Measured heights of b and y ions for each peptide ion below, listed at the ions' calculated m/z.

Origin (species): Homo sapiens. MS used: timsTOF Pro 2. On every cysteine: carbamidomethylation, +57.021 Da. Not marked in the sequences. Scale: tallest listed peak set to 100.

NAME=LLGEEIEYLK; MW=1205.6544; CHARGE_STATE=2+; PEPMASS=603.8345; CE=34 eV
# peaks
mz:980.494 | rel_int:100 | label:y8
mz:552.303 | rel_int:64 | label:y4
mz:1093.578 | rel_int:53 | label:y9
mz:665.387 | rel_int:42 | label:y5
mz:794.429 | rel_int:42 | label:y6
mz:923.472 | rel_int:15 | label:y7

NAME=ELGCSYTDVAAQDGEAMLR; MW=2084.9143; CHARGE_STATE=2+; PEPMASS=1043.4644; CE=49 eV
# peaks
mz:490.281 | rel_int:100 | label:y4
mz:919.430 | rel_int:95 | label:y8
mz:547.218 | rel_int:75 | label:b5
mz:791.372 | rel_int:72 | label:y7
mz:990.467 | rel_int:65 | label:y9
mz:460.186 | rel_int:62 | label:b4
mz:1376.647 | rel_int:54 | label:y13
mz:926.356 | rel_int:52 | label:b8
mz:811.329 | rel_int:51 | label:b7
mz:676.345 | rel_int:48 | label:y6
mz:288.203 | rel_int:41 | label:y2
mz:1275.600 | rel_int:38 | label:y12
mz:1160.573 | rel_int:16 | label:y11
mz:1061.504 | rel_int:6 | label:y10
mz:1539.711 | rel_int:6 | label:y14

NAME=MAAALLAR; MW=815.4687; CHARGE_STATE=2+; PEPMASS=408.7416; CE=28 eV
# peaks
mz:359.240 | rel_int:100 | label:y3
mz:571.327 | rel_int:41 | label:b6
mz:246.156 | rel_int:38 | label:y2
mz:472.324 | rel_int:37 | label:y4
mz:458.243 | rel_int:34 | label:b5
mz:345.159 | rel_int:28 | label:b4
mz:642.364 | rel_int:28 | label:b7
mz:274.122 | rel_int:22 | label:b3